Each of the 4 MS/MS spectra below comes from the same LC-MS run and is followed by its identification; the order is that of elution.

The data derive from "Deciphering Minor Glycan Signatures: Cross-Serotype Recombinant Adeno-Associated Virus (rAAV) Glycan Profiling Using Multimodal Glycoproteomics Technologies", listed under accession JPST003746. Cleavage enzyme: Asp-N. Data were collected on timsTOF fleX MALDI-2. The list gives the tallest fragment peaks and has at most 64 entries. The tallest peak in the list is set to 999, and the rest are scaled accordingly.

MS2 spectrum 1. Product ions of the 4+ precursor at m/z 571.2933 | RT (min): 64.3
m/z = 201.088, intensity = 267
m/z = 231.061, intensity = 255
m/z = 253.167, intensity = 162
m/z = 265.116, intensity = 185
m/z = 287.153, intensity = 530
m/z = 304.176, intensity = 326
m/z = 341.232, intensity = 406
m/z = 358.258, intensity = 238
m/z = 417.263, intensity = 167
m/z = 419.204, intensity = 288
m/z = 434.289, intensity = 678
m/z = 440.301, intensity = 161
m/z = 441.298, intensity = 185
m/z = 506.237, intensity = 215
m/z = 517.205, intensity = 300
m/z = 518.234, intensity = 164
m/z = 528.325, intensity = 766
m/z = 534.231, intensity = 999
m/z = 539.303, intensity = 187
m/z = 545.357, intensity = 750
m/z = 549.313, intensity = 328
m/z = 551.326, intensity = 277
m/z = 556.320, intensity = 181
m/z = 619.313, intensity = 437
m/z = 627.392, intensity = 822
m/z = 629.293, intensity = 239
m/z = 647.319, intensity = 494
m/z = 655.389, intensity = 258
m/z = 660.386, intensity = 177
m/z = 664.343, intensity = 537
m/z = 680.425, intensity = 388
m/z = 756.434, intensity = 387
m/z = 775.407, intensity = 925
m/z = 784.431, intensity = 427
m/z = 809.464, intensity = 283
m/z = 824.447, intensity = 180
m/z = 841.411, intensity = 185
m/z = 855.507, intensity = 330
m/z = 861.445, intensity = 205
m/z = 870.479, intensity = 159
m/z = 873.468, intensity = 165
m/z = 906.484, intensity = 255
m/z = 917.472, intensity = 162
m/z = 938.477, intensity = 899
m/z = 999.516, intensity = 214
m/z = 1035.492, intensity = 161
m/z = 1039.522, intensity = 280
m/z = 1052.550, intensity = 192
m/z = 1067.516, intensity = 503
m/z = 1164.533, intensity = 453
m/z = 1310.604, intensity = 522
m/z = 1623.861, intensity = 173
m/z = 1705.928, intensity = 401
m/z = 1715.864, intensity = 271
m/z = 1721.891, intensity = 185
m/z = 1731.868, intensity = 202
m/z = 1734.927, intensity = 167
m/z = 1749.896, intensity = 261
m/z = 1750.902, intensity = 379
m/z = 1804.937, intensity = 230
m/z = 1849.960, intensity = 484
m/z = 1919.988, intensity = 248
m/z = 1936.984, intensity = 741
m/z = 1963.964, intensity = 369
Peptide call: DDFRLKYENEVALRQSVEA
Certainty: 99%
Modifications: none; Calculated monoisotopic mass: 2281.1339 Da; Backbone bonds with an ion: 9 of 18
Marked peaks:
m/z = 201.088, intensity = 267, assignment = y2-H2O
m/z = 231.061, intensity = 255, assignment = b2
m/z = 253.167, intensity = 162, assignment = ?
m/z = 265.116, intensity = 185, assignment = ?
m/z = 287.153, intensity = 530, assignment = ?
m/z = 304.176, intensity = 326, assignment = ?
m/z = 341.232, intensity = 406, assignment = internal ALR
m/z = 358.258, intensity = 238, assignment = ?
m/z = 417.263, intensity = 167, assignment = internal FRL
m/z = 419.204, intensity = 288, assignment = internal DFR
m/z = 434.289, intensity = 678, assignment = ?
m/z = 440.301, intensity = 161, assignment = internal VALR
m/z = 441.298, intensity = 185, assignment = ?
m/z = 506.237, intensity = 215, assignment = a4
m/z = 517.205, intensity = 300, assignment = b4-NH3
m/z = 518.234, intensity = 164, assignment = ?
m/z = 528.325, intensity = 766, assignment = ?
m/z = 534.231, intensity = 999, assignment = b4
m/z = 539.303, intensity = 187, assignment = ?
m/z = 545.357, intensity = 750, assignment = internal FRLK
m/z = 549.313, intensity = 328, assignment = ?
m/z = 551.326, intensity = 277, assignment = ?
m/z = 556.320, intensity = 181, assignment = ?
m/z = 619.313, intensity = 437, assignment = ?
m/z = 627.392, intensity = 822, assignment = ?
m/z = 629.293, intensity = 239, assignment = ?
m/z = 647.319, intensity = 494, assignment = b5
m/z = 655.389, intensity = 258, assignment = ?
m/z = 660.386, intensity = 177, assignment = ?
m/z = 664.343, intensity = 537, assignment = ?
m/z = 680.425, intensity = 388, assignment = ?
m/z = 756.434, intensity = 387, assignment = ?
m/z = 775.407, intensity = 925, assignment = b6
m/z = 784.431, intensity = 427, assignment = y7-H2O
m/z = 809.464, intensity = 283, assignment = ?
m/z = 824.447, intensity = 180, assignment = ?
m/z = 841.411, intensity = 185, assignment = ?
m/z = 855.507, intensity = 330, assignment = ?
m/z = 861.445, intensity = 205, assignment = ?
m/z = 870.479, intensity = 159, assignment = ?
m/z = 873.468, intensity = 165, assignment = y8
m/z = 906.484, intensity = 255, assignment = ?
m/z = 917.472, intensity = 162, assignment = ?
m/z = 938.477, intensity = 899, assignment = b7
m/z = 999.516, intensity = 214, assignment = ?
m/z = 1035.492, intensity = 161, assignment = ?
m/z = 1039.522, intensity = 280, assignment = a8
m/z = 1052.550, intensity = 192, assignment = ?
m/z = 1067.516, intensity = 503, assignment = b8
m/z = 1164.533, intensity = 453, assignment = b9-NH3
m/z = 1310.604, intensity = 522, assignment = b10
m/z = 1623.861, intensity = 173, assignment = ?
m/z = 1705.928, intensity = 401, assignment = ?
m/z = 1715.864, intensity = 271, assignment = ?
m/z = 1721.891, intensity = 185, assignment = a14
m/z = 1731.868, intensity = 202, assignment = b14-H2O
m/z = 1734.927, intensity = 167, assignment = ?
m/z = 1749.896, intensity = 261, assignment = b14
m/z = 1750.902, intensity = 379, assignment = b14 13C
m/z = 1804.937, intensity = 230, assignment = ?
m/z = 1849.960, intensity = 484, assignment = ?
m/z = 1919.988, intensity = 248, assignment = ?
m/z = 1936.984, intensity = 741, assignment = ?
m/z = 1963.964, intensity = 369, assignment = ?

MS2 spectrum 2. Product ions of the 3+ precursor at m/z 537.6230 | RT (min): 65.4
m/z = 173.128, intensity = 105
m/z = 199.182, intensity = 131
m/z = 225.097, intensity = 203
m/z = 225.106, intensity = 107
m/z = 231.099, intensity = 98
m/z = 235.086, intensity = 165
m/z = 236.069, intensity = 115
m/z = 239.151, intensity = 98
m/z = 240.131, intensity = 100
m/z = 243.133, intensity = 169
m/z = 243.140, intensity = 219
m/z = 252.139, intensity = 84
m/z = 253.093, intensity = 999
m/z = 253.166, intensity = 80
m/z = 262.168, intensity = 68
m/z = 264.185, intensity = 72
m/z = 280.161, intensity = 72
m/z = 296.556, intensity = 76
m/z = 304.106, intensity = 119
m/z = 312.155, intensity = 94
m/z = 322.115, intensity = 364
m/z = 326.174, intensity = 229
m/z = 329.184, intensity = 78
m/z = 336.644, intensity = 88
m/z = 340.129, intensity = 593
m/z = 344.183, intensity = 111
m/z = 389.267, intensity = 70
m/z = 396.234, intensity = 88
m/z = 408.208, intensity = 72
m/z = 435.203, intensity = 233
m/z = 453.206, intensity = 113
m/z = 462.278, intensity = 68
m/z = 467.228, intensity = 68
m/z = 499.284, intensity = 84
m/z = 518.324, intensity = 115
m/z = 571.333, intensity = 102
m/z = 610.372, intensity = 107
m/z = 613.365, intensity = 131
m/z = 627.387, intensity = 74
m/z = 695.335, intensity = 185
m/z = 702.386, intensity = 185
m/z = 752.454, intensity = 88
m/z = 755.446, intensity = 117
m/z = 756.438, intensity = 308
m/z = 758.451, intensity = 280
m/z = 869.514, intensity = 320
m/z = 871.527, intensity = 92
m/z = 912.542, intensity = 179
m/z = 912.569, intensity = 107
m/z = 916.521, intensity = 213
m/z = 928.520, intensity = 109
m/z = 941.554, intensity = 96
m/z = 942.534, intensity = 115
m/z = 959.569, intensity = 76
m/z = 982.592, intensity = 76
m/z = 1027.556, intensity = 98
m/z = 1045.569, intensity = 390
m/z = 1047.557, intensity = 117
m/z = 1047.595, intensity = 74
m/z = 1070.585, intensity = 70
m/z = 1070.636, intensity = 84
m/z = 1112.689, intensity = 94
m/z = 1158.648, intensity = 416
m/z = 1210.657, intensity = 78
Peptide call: DHSIIETLRQKAEA
Certainty: 90%
Modifications: none; Calculated monoisotopic mass: 1609.8424 Da; Backbone bonds with an ion: 6 of 13
Marked peaks:
m/z = 173.128, intensity = 105, assignment = ?
m/z = 199.182, intensity = 131, assignment = ?
m/z = 225.097, intensity = 203, assignment = a2
m/z = 225.106, intensity = 107, assignment = ?
m/z = 231.099, intensity = 98, assignment = internal ET
m/z = 235.086, intensity = 165, assignment = b2-H2O
m/z = 236.069, intensity = 115, assignment = ?
m/z = 239.151, intensity = 98, assignment = ?
m/z = 240.131, intensity = 100, assignment = ?
m/z = 243.133, intensity = 169, assignment = internal IE
m/z = 243.140, intensity = 219, assignment = ?
m/z = 252.139, intensity = 84, assignment = ?
m/z = 253.093, intensity = 999, assignment = b2
m/z = 253.166, intensity = 80, assignment = ?
m/z = 262.168, intensity = 68, assignment = ?
m/z = 264.185, intensity = 72, assignment = ?
m/z = 280.161, intensity = 72, assignment = ?
m/z = 296.556, intensity = 76, assignment = ?
m/z = 304.106, intensity = 119, assignment = ?
m/z = 312.155, intensity = 94, assignment = ?
m/z = 322.115, intensity = 364, assignment = b3-H2O
m/z = 326.174, intensity = 229, assignment = ?
m/z = 329.184, intensity = 78, assignment = internal KAE
m/z = 336.644, intensity = 88, assignment = ?
m/z = 340.129, intensity = 593, assignment = b3
m/z = 344.183, intensity = 111, assignment = internal IET
m/z = 389.267, intensity = 70, assignment = ?
m/z = 396.234, intensity = 88, assignment = ?
m/z = 408.208, intensity = 72, assignment = ?
m/z = 435.203, intensity = 233, assignment = b4-H2O
m/z = 453.206, intensity = 113, assignment = b4
m/z = 462.278, intensity = 68, assignment = ?
m/z = 467.228, intensity = 68, assignment = ?
m/z = 499.284, intensity = 84, assignment = ?
m/z = 518.324, intensity = 115, assignment = ?
m/z = 571.333, intensity = 102, assignment = ?
m/z = 610.372, intensity = 107, assignment = ?
m/z = 613.365, intensity = 131, assignment = ?
m/z = 627.387, intensity = 74, assignment = ?
m/z = 695.335, intensity = 185, assignment = b6
m/z = 702.386, intensity = 185, assignment = y6
m/z = 752.454, intensity = 88, assignment = ?
m/z = 755.446, intensity = 117, assignment = ?
m/z = 756.438, intensity = 308, assignment = ?
m/z = 758.451, intensity = 280, assignment = ?
m/z = 869.514, intensity = 320, assignment = ?
m/z = 871.527, intensity = 92, assignment = ?
m/z = 912.542, intensity = 179, assignment = ?
m/z = 912.569, intensity = 107, assignment = ?
m/z = 916.521, intensity = 213, assignment = y8
m/z = 928.520, intensity = 109, assignment = ?
m/z = 941.554, intensity = 96, assignment = ?
m/z = 942.534, intensity = 115, assignment = ?
m/z = 959.569, intensity = 76, assignment = ?
m/z = 982.592, intensity = 76, assignment = ?
m/z = 1027.556, intensity = 98, assignment = y9-H2O
m/z = 1045.569, intensity = 390, assignment = y9
m/z = 1047.557, intensity = 117, assignment = b9-H2O
m/z = 1047.595, intensity = 74, assignment = ?
m/z = 1070.585, intensity = 70, assignment = ?
m/z = 1070.636, intensity = 84, assignment = ?
m/z = 1112.689, intensity = 94, assignment = ?
m/z = 1158.648, intensity = 416, assignment = y10
m/z = 1210.657, intensity = 78, assignment = ?

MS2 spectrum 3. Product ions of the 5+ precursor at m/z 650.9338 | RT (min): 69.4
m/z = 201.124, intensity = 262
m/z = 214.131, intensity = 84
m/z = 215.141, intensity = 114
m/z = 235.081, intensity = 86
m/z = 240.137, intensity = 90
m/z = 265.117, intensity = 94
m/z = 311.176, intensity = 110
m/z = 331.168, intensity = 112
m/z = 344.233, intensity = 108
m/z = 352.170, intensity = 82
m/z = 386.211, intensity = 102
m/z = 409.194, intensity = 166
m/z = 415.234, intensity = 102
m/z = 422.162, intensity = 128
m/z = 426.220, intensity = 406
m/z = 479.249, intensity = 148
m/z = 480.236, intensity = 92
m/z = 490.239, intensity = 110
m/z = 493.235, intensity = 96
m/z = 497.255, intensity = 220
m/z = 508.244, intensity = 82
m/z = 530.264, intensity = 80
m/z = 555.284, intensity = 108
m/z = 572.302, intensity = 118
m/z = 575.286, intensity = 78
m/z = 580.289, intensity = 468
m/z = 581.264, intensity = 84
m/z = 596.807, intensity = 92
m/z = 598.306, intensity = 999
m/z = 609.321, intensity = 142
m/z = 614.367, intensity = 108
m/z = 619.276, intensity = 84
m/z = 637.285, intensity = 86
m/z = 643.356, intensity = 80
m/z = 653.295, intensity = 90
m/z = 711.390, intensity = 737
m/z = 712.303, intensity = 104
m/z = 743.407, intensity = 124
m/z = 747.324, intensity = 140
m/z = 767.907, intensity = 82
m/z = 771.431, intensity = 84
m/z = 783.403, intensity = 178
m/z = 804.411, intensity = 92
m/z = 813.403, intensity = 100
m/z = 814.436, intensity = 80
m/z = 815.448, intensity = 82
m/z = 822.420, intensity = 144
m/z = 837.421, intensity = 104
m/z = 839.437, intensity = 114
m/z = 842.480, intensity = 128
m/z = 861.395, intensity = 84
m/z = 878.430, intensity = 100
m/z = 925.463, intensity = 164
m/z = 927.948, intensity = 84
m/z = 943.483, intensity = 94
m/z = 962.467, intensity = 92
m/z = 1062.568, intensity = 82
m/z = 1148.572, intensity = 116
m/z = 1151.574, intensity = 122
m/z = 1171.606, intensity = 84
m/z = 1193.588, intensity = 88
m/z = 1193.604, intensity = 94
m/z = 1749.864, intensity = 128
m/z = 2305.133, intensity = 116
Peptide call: DIAQKSKAEAESLYQSKYEELQITAGRHG
Certainty: 90%
Modifications: none; Calculated monoisotopic mass: 3249.6266 Da; Backbone bonds with an ion: 10 of 28
Marked peaks:
m/z = 201.124, intensity = 262, assignment = a2
m/z = 214.131, intensity = 84, assignment = internal GR
m/z = 215.141, intensity = 114, assignment = internal IT
m/z = 235.081, intensity = 86, assignment = ?
m/z = 240.137, intensity = 90, assignment = ?
m/z = 265.117, intensity = 94, assignment = ?
m/z = 311.176, intensity = 110, assignment = ?
m/z = 331.168, intensity = 112, assignment = ?
m/z = 344.233, intensity = 108, assignment = ?
m/z = 352.170, intensity = 82, assignment = y3-NH3
m/z = 386.211, intensity = 102, assignment = internal TAGR
m/z = 409.194, intensity = 166, assignment = y4-NH3
m/z = 415.234, intensity = 102, assignment = ?
m/z = 422.162, intensity = 128, assignment = ?
m/z = 426.220, intensity = 406, assignment = y4
m/z = 479.249, intensity = 148, assignment = ?
m/z = 480.236, intensity = 92, assignment = y5-NH3
m/z = 490.239, intensity = 110, assignment = ?
m/z = 493.235, intensity = 96, assignment = ?
m/z = 497.255, intensity = 220, assignment = y5
m/z = 508.244, intensity = 82, assignment = ?
m/z = 530.264, intensity = 80, assignment = y14+++
m/z = 555.284, intensity = 108, assignment = ?
m/z = 572.302, intensity = 118, assignment = ?
m/z = 575.286, intensity = 78, assignment = ?
m/z = 580.289, intensity = 468, assignment = y6-H2O
m/z = 581.264, intensity = 84, assignment = ?
m/z = 596.807, intensity = 92, assignment = y11-H2O++
m/z = 598.306, intensity = 999, assignment = y6
m/z = 609.321, intensity = 142, assignment = ?
m/z = 614.367, intensity = 108, assignment = ?
m/z = 619.276, intensity = 84, assignment = ?
m/z = 637.285, intensity = 86, assignment = ?
m/z = 643.356, intensity = 80, assignment = ?
m/z = 653.295, intensity = 90, assignment = ?
m/z = 711.390, intensity = 737, assignment = y7
m/z = 712.303, intensity = 104, assignment = ?
m/z = 743.407, intensity = 124, assignment = ?
m/z = 747.324, intensity = 140, assignment = ?
m/z = 767.907, intensity = 82, assignment = ?
m/z = 771.431, intensity = 84, assignment = b7
m/z = 783.403, intensity = 178, assignment = ?
m/z = 804.411, intensity = 92, assignment = ?
m/z = 813.403, intensity = 100, assignment = ?
m/z = 814.436, intensity = 80, assignment = ?
m/z = 815.448, intensity = 82, assignment = ?
m/z = 822.420, intensity = 144, assignment = y8-NH3
m/z = 837.421, intensity = 104, assignment = ?
m/z = 839.437, intensity = 114, assignment = y8
m/z = 842.480, intensity = 128, assignment = b8
m/z = 861.395, intensity = 84, assignment = ?
m/z = 878.430, intensity = 100, assignment = ?
m/z = 925.463, intensity = 164, assignment = ?
m/z = 927.948, intensity = 84, assignment = ?
m/z = 943.483, intensity = 94, assignment = ?
m/z = 962.467, intensity = 92, assignment = ?
m/z = 1062.568, intensity = 82, assignment = ?
m/z = 1148.572, intensity = 116, assignment = ?
m/z = 1151.574, intensity = 122, assignment = ?
m/z = 1171.606, intensity = 84, assignment = b11
m/z = 1193.588, intensity = 88, assignment = y11-NH3
m/z = 1193.604, intensity = 94, assignment = ?
m/z = 1749.864, intensity = 128, assignment = b16
m/z = 2305.133, intensity = 116, assignment = ?

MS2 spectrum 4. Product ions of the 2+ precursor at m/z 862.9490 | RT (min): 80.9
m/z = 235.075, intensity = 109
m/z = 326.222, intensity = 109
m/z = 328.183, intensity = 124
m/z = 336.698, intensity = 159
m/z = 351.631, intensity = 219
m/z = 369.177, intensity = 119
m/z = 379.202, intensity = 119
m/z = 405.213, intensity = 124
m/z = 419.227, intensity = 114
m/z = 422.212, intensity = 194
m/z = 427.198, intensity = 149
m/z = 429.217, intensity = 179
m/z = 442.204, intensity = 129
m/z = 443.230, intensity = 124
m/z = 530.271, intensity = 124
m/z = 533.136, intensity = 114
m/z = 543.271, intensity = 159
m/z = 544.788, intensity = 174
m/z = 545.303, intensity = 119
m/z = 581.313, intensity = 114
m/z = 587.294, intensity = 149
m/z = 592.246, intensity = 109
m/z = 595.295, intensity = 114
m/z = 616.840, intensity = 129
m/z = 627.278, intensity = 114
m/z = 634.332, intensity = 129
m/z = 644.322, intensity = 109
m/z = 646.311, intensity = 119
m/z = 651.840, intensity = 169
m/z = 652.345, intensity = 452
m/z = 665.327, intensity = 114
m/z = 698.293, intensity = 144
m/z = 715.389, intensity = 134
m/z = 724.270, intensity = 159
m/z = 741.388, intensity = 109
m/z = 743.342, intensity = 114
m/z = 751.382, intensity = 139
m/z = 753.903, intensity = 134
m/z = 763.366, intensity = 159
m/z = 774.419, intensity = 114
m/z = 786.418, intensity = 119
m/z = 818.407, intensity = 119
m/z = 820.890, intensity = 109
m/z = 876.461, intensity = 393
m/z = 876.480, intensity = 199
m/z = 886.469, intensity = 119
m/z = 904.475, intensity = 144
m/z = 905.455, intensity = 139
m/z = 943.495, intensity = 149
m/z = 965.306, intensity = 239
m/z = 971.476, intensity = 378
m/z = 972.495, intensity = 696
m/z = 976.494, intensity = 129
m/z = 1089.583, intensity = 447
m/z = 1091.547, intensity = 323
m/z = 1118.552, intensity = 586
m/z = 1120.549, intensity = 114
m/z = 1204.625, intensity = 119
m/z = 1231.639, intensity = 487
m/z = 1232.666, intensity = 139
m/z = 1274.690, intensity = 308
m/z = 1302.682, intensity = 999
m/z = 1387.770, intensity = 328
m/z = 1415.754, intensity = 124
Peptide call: DVINSRTQGFLALFSG
Certainty: 90%
Modifications: none; Calculated monoisotopic mass: 1723.8893 Da; Backbone bonds with an ion: 7 of 15
Marked peaks:
m/z = 235.075, intensity = 109, assignment = ?
m/z = 326.222, intensity = 109, assignment = ?
m/z = 328.183, intensity = 124, assignment = b3
m/z = 336.698, intensity = 159, assignment = ?
m/z = 351.631, intensity = 219, assignment = ?
m/z = 369.177, intensity = 119, assignment = ?
m/z = 379.202, intensity = 119, assignment = ?
m/z = 405.213, intensity = 124, assignment = y4-H2O
m/z = 419.227, intensity = 114, assignment = internal ALFS
m/z = 422.212, intensity = 194, assignment = ?
m/z = 427.198, intensity = 149, assignment = ?
m/z = 429.217, intensity = 179, assignment = ?
m/z = 442.204, intensity = 129, assignment = ?
m/z = 443.230, intensity = 124, assignment = internal RTQG
m/z = 530.271, intensity = 124, assignment = ?
m/z = 533.136, intensity = 114, assignment = ?
m/z = 543.271, intensity = 159, assignment = ?
m/z = 544.788, intensity = 174, assignment = ?
m/z = 545.303, intensity = 119, assignment = ?
m/z = 581.313, intensity = 114, assignment = ?
m/z = 587.294, intensity = 149, assignment = ?
m/z = 592.246, intensity = 109, assignment = ?
m/z = 595.295, intensity = 114, assignment = ?
m/z = 616.840, intensity = 129, assignment = ?
m/z = 627.278, intensity = 114, assignment = ?
m/z = 634.332, intensity = 129, assignment = ?
m/z = 644.322, intensity = 109, assignment = ?
m/z = 646.311, intensity = 119, assignment = ?
m/z = 651.840, intensity = 169, assignment = b12++
m/z = 652.345, intensity = 452, assignment = ?
m/z = 665.327, intensity = 114, assignment = ?
m/z = 698.293, intensity = 144, assignment = ?
m/z = 715.389, intensity = 134, assignment = ?
m/z = 724.270, intensity = 159, assignment = ?
m/z = 741.388, intensity = 109, assignment = ?
m/z = 743.342, intensity = 114, assignment = ?
m/z = 751.382, intensity = 139, assignment = ?
m/z = 753.903, intensity = 134, assignment = ?
m/z = 763.366, intensity = 159, assignment = ?
m/z = 774.419, intensity = 114, assignment = ?
m/z = 786.418, intensity = 119, assignment = b7
m/z = 818.407, intensity = 119, assignment = ?
m/z = 820.890, intensity = 109, assignment = ?
m/z = 876.461, intensity = 393, assignment = ?
m/z = 876.480, intensity = 199, assignment = ?
m/z = 886.469, intensity = 119, assignment = ?
m/z = 904.475, intensity = 144, assignment = ?
m/z = 905.455, intensity = 139, assignment = ?
m/z = 943.495, intensity = 149, assignment = a9
m/z = 965.306, intensity = 239, assignment = ?
m/z = 971.476, intensity = 378, assignment = b9
m/z = 972.495, intensity = 696, assignment = ?
m/z = 976.494, intensity = 129, assignment = ?
m/z = 1089.583, intensity = 447, assignment = ?
m/z = 1091.547, intensity = 323, assignment = ?
m/z = 1118.552, intensity = 586, assignment = b10
m/z = 1120.549, intensity = 114, assignment = ?
m/z = 1204.625, intensity = 119, assignment = ?
m/z = 1231.639, intensity = 487, assignment = b11
m/z = 1232.666, intensity = 139, assignment = ?
m/z = 1274.690, intensity = 308, assignment = ?
m/z = 1302.682, intensity = 999, assignment = b12
m/z = 1387.770, intensity = 328, assignment = a13
m/z = 1415.754, intensity = 124, assignment = b13